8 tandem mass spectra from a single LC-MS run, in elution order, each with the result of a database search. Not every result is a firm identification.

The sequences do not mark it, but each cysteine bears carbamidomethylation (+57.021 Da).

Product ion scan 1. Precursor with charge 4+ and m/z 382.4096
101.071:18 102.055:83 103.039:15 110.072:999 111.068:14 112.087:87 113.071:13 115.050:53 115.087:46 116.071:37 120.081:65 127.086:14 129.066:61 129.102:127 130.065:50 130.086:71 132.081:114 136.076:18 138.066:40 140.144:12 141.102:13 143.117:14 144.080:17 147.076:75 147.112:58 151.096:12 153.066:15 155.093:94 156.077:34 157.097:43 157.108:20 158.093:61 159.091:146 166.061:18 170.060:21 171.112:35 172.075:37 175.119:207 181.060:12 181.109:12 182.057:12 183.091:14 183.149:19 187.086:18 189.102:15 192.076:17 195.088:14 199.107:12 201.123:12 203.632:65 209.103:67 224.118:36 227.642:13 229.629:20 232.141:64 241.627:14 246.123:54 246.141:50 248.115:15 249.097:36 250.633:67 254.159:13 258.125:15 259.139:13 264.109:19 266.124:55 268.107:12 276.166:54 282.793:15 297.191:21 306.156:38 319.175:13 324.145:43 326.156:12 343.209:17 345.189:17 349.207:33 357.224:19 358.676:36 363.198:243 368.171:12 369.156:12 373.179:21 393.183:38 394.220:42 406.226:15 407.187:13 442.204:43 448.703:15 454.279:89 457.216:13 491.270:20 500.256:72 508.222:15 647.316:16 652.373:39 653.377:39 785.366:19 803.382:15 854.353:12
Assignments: 175.119 y1 +R, 276.166 y2 +T, 363.198 y3 +S, 500.256 y4 +H, 250.633 y4(2+), 157.108 y1-H2O, 158.093 y1-NH3, 259.139 y2-NH3, 345.189 y3-H2O, 241.627 y4-H2O(2+), 358.676 y6-H3PO4(2+), 803.382 y7-H3PO4, 147.076 a2, 266.124 int(HQ), 324.145 int(WH), 101.071 imm(Q), 110.072 imm(H), 112.087 imm(R-NH3), 120.081 imm(F), 159.091 imm(W)
Matches:
1. SSWHQSS[Phospho]FHSTR, 80%
2. SSWHQS[Phospho]SFHSTR, 15%
These differ only in where the modification sits.
Protein match: Plakophilin-2 (PKP2, Q99959)
Position in protein: 288-299

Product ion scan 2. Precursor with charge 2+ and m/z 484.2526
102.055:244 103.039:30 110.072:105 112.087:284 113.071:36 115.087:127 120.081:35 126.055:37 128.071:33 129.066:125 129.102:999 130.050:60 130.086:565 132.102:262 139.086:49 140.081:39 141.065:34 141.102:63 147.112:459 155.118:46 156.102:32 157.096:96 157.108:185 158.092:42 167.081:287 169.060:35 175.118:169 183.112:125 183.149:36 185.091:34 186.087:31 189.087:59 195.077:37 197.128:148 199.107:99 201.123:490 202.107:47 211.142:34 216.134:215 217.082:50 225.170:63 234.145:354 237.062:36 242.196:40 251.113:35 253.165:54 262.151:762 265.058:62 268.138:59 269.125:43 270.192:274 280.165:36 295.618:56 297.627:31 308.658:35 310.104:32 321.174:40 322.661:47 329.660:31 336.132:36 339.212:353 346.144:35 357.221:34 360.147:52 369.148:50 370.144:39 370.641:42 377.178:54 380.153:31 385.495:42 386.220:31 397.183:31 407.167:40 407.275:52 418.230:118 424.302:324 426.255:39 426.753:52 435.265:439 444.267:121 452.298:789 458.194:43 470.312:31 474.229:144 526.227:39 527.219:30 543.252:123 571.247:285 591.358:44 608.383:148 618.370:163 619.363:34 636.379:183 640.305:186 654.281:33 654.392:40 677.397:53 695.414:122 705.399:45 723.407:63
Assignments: 147.112 y1 +K, 234.145 y2 +S, 321.174 y3 +S, 418.230 y4 +P, 270.192 b2 +RL, 129.102 y1-H2O, 130.086 y1-NH3, 216.134 y2-H2O, 253.165 b2-NH3, 339.212 b3-H3PO4, 452.298 b4-H3PO4, 636.379 b6-H3PO4, 723.407 b7-H3PO4, 242.196 a2, 435.265 prec-H3PO4(2+), 112.087 imm(R-NH3)
Matches:
1. RLS[Phospho]LPSSK, 95%
PTMs: phosphorylation on S3
Bonds covered: 5 of 7
Protein match: Holliday junction recognition protein (HJURP, Q8NCD3)
Position in protein: 484-491

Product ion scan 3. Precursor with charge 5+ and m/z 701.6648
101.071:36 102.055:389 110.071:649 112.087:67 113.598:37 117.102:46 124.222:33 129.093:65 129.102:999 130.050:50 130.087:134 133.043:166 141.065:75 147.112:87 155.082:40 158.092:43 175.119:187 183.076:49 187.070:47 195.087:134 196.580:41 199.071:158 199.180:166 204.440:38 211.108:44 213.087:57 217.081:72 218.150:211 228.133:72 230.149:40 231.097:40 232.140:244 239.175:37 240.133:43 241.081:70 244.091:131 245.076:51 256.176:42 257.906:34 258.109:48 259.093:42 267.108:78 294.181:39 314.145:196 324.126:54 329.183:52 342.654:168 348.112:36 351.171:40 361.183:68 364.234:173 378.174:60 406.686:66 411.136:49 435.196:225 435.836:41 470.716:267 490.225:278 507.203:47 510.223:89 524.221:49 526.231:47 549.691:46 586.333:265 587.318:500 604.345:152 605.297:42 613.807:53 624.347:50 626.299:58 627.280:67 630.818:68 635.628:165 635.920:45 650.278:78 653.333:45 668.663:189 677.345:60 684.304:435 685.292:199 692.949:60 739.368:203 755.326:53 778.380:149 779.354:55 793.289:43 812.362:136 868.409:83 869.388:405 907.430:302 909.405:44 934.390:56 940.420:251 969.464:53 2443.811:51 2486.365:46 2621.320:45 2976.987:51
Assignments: 175.119 y1 +R, 232.140 y2 +G, 361.183 y3 +E, 490.225 y4 +E, 627.280 y5 +H, 314.145 y5(2+), 684.304 y6 +G, 342.654 y6(2+), 378.174 y7(2+) +A, 812.362 y8 +G, 406.686 y8(2+), 869.388 y9 +G, 435.196 y9(2+), 940.420 y10 +A, 470.716 y10(2+), 364.234 b3 +LIH, 158.092 y1-NH3, 526.231 y11-H2O(2+), 199.180 a2, 258.109 int(EAG), 102.055 imm(E), 110.071 imm(H), 112.087 imm(R-NH3), 133.043 imm(C(cam))
Matches:
1. LIHGEDS[Phospho]DSEGEEEGRGSS[Phospho]GCSEAGGAGHEEGR, 15%
2. LIHGEDS[Phospho]DSEGEEEGRGSSGCS[Phospho]EAGGAGHEEGR, 15%
3. LIHGEDS[Phospho]DS[Phospho]EGEEEGRGSSGCSEAGGAGHEEGR, 15%
4. LIHGEDS[Phospho]DSEGEEEGRGS[Phospho]SGCSEAGGAGHEEGR, 15%
These differ only in where the modification sits.

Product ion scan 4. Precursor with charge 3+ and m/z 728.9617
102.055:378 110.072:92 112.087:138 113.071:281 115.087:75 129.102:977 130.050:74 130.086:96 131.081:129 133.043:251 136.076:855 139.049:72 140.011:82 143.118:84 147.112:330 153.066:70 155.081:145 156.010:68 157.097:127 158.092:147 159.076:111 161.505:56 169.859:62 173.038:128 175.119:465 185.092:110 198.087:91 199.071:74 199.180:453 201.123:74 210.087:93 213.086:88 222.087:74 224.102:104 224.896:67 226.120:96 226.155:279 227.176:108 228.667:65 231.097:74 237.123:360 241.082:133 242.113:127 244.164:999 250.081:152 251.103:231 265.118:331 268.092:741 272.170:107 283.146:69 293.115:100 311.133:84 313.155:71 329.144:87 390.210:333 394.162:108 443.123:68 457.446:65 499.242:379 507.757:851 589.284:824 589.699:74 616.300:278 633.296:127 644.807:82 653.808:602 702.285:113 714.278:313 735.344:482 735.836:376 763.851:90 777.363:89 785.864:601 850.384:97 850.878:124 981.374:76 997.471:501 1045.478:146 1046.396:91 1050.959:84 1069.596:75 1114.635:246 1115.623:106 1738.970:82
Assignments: 175.119 y1 +R, 390.210 y4 +SAG, 633.296 y7 +GGE, 507.757 y10(2+) +PQR, 589.284 y11(2+) +Y, 653.808 y12(2+) +E, 735.344 y13(2+) +Y, 785.864 y14(2+) +T, 850.384 y15(2+) +E, 159.076 b2 +AS, 158.092 y1-NH3, 997.471 y10-NH3, 499.242 y10-NH3(2+), 644.807 y12-H2O(2+), 131.081 a2, 394.162 int(ETY), 102.055 imm(E), 112.087 imm(R-NH3), 133.043 imm(C(cam)), 136.076 imm(Y), 850.878 y15(2+) 13C
Matches:
1. ASS[Phospho]CETYEYPQRGGESAGR, 80%
2. AS[Phospho]SCETYEYPQRGGESAGR, 15%
These differ only in where the modification sits.
Protein match: GRB2-associated-binding protein 2 (GAB2, Q9UQC2)
Position in protein: 403-421

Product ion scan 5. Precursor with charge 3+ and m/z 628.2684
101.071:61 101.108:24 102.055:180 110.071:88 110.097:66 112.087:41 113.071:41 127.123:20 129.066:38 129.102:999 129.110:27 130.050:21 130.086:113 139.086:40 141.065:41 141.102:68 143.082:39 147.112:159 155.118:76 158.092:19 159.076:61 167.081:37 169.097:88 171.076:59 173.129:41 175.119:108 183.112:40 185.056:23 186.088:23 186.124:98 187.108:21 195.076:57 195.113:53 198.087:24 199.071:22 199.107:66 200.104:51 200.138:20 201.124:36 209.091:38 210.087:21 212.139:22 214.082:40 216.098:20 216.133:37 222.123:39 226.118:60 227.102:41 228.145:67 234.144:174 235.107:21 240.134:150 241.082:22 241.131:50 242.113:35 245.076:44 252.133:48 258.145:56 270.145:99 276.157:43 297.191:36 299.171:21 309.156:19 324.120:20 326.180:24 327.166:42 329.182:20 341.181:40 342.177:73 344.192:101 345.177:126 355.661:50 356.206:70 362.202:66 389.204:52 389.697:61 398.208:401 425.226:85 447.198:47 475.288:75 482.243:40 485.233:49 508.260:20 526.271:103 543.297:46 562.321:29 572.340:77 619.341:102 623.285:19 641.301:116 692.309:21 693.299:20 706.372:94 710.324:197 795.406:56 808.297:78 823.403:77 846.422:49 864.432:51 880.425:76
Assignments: 147.112 y1 +K, 234.144 y2 +S, 362.202 y3 +Q, 475.288 y4 +L, 562.321 y5 +S, 619.341 y6 +G, 706.372 y7 +S, 864.432 y9 +GT, 228.145 b2 +RA, 356.206 b3 +Q, 129.102 y1-H2O, 130.086 y1-NH3, 216.133 y2-H2O, 344.192 y3-H2O, 345.177 y3-NH3, 846.422 y9-H2O, 425.226 b4-H3PO4, 526.271 b5-H3PO4, 641.301 b6-H3PO4, 808.297 b7-H3PO4, 240.134 int(GSL-H2O), 258.145 int(GSL), 329.182 int(SLQ), 101.071 imm(Q), 101.108 imm(K), 112.087 imm(R-NH3)
Matches:
1. RAQS[Phospho]TDS[Phospho]LGTSGSLQSK, 75%
2. RAQST[Phospho]DS[Phospho]LGTSGSLQSK, 20%
These differ only in where the modification sits.
Protein match: Rab GTPase-binding effector protein 1 (RABEP1, Q15276)
Position in protein: 404-420

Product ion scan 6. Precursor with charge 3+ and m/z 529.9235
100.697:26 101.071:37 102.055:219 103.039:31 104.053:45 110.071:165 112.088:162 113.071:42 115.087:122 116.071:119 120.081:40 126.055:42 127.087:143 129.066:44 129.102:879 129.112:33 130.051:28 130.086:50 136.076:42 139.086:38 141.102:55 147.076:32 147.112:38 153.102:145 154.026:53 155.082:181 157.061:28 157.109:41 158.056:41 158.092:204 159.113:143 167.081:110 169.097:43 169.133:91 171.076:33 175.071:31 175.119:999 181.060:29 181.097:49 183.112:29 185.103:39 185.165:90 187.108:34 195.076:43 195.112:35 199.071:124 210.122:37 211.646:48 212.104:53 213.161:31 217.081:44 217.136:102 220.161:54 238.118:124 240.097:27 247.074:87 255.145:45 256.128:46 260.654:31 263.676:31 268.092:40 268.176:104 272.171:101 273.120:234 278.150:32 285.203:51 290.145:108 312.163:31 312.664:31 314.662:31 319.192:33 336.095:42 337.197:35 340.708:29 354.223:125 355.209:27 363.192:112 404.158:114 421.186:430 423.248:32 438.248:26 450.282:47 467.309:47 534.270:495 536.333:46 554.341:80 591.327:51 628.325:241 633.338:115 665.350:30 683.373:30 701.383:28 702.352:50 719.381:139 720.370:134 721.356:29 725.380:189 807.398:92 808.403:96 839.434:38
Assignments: 175.119 y1 +R, 290.145 y2 +D, 421.186 y3 +M, 534.270 y4 +I, 633.338 y5 +V, 720.370 y6 +S, 807.398 y7 +S, 285.203 b2 +KR, 157.109 y1-H2O, 158.092 y1-NH3, 273.120 y2-NH3, 404.158 y3-NH3, 702.352 y6-H2O, 268.176 b2-NH3, 354.223 b3-H3PO4, 467.309 b4-H3PO4, 554.341 b5-H3PO4, 102.055 imm(E), 104.053 imm(M), 112.088 imm(R-NH3), 129.112 imm(R), 808.403 y7 13C
Matches:
1. KRS[Phospho]LSESSVIMDR, 70%
2. KRSLS[Phospho]ESSVIMDR, 20%
3. KRSLSES[Phospho]SVIMDR, 5%
These differ only in where the modification sits.
Protein match: Zinc finger protein 106 (ZNF106, Q9H2Y7)
Position in protein: 857-869

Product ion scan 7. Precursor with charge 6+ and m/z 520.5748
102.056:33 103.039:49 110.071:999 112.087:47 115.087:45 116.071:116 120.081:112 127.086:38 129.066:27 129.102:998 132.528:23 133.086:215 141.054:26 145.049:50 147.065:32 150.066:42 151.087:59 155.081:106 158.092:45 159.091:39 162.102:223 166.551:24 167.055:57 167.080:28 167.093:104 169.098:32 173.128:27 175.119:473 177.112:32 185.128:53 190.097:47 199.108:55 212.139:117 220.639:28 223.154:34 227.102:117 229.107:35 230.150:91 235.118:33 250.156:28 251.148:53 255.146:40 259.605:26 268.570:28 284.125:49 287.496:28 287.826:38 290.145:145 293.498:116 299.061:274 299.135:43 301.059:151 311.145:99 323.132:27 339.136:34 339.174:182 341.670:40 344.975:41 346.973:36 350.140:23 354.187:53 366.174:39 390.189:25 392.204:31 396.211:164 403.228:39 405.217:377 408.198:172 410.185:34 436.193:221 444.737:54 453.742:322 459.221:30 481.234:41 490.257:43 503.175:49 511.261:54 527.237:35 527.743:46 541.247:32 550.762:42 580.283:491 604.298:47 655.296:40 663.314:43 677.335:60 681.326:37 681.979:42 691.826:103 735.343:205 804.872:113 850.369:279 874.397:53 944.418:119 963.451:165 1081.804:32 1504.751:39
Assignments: 175.119 y1 +R, 290.145 y2 +D, 403.228 y3 +L, 490.257 y4 +S, 604.298 y5 +N, 735.343 y6 +M, 850.369 y7 +D, 963.451 y8 +L, 550.762 y9(2+) +H, 663.314 y12(2+) +PGA, 691.826 y13(2+) +G, 804.872 y15(2+) +PE, 681.979 y20(3+), 230.150 b2 +KT, 158.092 y1-NH3, 212.139 b2-H2O, 405.217 b8-H3PO4(2+), 453.742 b9-H3PO4(2+), 284.125 int(PEG), 299.135 int(PGSG), 366.174 int(HLD), 436.193 int(PGSGH), 511.261 int(PEGRA), 102.056 imm(E), 110.071 imm(H), 112.087 imm(R-NH3)
Matches:
1. KTPEGRAS[Phospho]PAPGSGHPEGPGAHLDMNSLDR, 95%
PTMs: phosphorylation on S8
Bonds covered: 14 of 29
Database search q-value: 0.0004
Protein match: Mitochondrial import receptor subunit TOM70 (TOMM70, O94826)
Position in protein: 84-113

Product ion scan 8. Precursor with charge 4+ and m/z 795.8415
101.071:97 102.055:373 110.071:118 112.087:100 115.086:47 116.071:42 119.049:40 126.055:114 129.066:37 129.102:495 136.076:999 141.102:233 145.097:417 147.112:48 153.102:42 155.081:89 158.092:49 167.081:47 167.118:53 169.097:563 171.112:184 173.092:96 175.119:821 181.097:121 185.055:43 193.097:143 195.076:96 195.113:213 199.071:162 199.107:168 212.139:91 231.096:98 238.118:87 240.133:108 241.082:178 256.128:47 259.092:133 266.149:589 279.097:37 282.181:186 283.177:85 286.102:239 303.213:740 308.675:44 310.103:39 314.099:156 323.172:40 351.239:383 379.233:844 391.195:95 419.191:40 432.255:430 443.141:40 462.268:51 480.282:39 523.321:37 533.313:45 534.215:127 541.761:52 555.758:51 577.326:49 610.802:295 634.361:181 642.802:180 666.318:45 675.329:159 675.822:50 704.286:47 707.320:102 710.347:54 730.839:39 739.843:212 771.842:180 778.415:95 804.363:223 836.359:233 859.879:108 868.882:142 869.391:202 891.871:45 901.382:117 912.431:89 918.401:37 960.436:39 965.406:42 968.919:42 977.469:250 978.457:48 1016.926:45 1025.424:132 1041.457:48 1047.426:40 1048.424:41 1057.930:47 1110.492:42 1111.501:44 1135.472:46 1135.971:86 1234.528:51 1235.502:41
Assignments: 175.119 y1 +R, 303.213 y2 +K, 432.255 y3 +E, 710.347 y5 +YD, 1041.457 y8 +PM[Oxidation]S, 642.802 y10(2+) +SR, 707.320 y11(2+) +E, 771.842 y12(2+) +E, 836.359 y13(2+) +E, 965.406 y15(2+) +EE, 173.092 b2 +TA, 158.092 y1-NH3, 977.469 y8-CH4SO, 610.802 y10-CH4SO(2+), 739.843 y12-CH4SO(2+), 804.363 y13-CH4SO(2+), 891.871 y14-H2O(2+), 1057.930 y17-NH3(2+), 155.081 b2-H2O, 145.097 a2, 238.118 int(PTG-H2O), 256.128 int(PTG), 266.149 int(APP), 282.181 int(PAL), 379.233 int(PPAL), 480.282 int(PALPT), 102.055 imm(E), 112.087 imm(R-NH3), 136.076 imm(Y)
Matches:
1. TAPPALPTGY[Phospho]DSEEEEESRPM[Oxidation]SYDEKR, 65%
2. TAPPALPT[Phospho]GYDSEEEEESRPM[Oxidation]SYDEKR, 10%
3. T[Phospho]APPALPTGYDSEEEEESRPM[Oxidation]SYDEKR, 10%
4. TAPPALPTGYDS[Phospho]EEEEESRPM[Oxidation]SYDEKR, 5%
These differ only in where the modification sits.
Protein match: Bromodomain-containing protein 2 (BRD2, P25440)
Position in protein: 622-648

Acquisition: The sample was obtained from Homo sapiens. Phosphoproteomics of human multiple myeloma cell lines to study RAS-related signaling. Here two lines, MM.1S and AMO-1, are profiled in three biological replicates each, label-free. Cells lysed in guanidine HCl, trypsin digested, desalted on C18, phosphopeptides enriched by Fe3+-IMAC; nanoLC 3.5 h gradient on C18, Q Exactive Plus, data-dependent HCD, label-free. Experimental condition: health: multiple myeloma; strain: MM.1S; extract: phosphopeptide enrichment (Fe3+-IMAC). Proteolytic enzyme: trypsin. Fragmentation was carried out by HCD, with Q Exactive Plus as the instrument.